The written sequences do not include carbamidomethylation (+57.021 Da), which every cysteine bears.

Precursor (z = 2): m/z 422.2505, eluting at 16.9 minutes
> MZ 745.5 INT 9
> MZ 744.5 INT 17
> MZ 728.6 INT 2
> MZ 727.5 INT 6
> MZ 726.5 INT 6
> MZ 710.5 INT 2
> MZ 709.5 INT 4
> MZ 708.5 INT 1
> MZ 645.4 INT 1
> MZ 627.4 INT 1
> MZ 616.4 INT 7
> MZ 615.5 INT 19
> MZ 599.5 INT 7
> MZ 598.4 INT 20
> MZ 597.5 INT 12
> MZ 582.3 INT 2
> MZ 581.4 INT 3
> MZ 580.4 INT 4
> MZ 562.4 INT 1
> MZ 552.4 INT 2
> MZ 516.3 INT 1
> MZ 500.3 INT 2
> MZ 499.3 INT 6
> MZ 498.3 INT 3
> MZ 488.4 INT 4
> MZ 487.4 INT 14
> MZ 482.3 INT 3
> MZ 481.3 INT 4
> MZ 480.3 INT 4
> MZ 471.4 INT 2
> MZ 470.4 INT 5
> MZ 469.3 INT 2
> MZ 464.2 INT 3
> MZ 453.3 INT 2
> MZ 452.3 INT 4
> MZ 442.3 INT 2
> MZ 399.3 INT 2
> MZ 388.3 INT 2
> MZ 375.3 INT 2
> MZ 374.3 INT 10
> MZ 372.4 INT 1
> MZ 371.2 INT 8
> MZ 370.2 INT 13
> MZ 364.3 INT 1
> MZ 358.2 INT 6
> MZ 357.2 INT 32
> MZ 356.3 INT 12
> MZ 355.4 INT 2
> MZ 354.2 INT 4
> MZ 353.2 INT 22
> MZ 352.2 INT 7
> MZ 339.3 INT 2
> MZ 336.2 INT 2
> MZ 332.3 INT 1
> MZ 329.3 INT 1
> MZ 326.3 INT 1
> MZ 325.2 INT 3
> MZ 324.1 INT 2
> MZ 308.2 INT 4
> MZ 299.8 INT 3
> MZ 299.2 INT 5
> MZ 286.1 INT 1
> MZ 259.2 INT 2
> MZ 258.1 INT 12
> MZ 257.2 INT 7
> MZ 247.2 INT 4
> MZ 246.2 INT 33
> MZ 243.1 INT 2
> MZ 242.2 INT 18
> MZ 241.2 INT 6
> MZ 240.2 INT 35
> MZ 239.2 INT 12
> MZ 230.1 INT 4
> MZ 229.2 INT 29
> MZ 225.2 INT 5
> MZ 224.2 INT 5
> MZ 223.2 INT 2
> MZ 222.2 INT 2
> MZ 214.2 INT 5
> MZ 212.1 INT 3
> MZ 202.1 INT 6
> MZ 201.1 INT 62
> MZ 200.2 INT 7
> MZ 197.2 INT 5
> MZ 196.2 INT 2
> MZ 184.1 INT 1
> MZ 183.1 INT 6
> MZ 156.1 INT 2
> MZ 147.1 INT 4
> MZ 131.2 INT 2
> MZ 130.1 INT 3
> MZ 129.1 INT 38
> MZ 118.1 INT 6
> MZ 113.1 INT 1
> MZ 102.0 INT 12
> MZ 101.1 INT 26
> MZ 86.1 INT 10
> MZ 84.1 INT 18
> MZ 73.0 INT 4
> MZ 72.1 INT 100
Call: VEQLQKV
Est. probability: 0.99
Close rivals: nothing close
Modifications: none | Molecular formula: C37H66N10O12 | Intensity explained: 41% | Bond coverage: 6 of 6 | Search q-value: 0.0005 | Protein's organism: Toxoplasma gondii | Precursor neutral mass: 842.486 Da
Annotated peaks: y1 at 118.1, y2 at 246.2, y3 at 374.3, y4 at 487.4, y5 at 615.5, y6 at 744.5, b2 at 229.2, b3 at 357.2, y1-NH3 at 101.1, y3-H2O at 356.3, y5-H2O at 597.5, b4-H2O at 452.3, b5-H2O at 580.4, b6-NH3 at 709.5, a2 at 201.1, b5 or y5-NH3 at 598.4, imm. L/I at 86.1, b3 M+1 at 358.2, y3 M+1 at 375.3, y4 M+1 at 488.4, y5 M+1 at 616.4, b6-NH3 M+1 at 710.5, y6 M+1 at 745.5

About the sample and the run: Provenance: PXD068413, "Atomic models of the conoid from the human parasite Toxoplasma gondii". Material from Toxoplasma gondii was analysed. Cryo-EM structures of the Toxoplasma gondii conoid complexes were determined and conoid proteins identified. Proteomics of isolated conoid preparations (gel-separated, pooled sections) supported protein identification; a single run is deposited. The proteins underwent trypsin digestion. The instrument in this experiment was Orbitrap Eclipse. Low-resolution MS/MS; allow 0.5 m/z on fragment masses.